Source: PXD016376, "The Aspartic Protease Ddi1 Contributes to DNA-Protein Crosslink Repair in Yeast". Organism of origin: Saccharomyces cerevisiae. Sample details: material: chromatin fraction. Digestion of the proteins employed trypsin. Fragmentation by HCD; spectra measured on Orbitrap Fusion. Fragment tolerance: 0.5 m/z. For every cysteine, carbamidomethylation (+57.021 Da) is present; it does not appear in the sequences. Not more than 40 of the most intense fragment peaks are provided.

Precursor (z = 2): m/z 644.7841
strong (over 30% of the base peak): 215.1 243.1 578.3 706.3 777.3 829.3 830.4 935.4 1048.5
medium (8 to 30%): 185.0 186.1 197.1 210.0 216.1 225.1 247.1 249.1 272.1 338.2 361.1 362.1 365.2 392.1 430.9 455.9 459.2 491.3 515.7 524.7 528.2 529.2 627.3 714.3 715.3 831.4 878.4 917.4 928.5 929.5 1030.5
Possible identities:
1. MDNVDWSQQR(+10.01), probability 0.99
Modifications: a heavy SILAC label on R10 | Calculated mass: 1287.5542 Da | Precursor mass error: -0.4 ppm | Share of listed intensity explained: 21% | Bonds covered: 6 of 9 | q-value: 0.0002 | Protein: Elongation factor 1 alpha-like protein (HBS1, P32769) | Residues: 315-324 | Taxon: Saccharomyces cerevisiae
Explained peaks:
y1: 185.0
b2: 247.1
b3: 361.1
y7-H2O^2: 455.9
y4: 528.2
y5: 714.3
y5 iso1: 715.3
y6: 829.3
y7: 928.5
y7 iso1: 929.5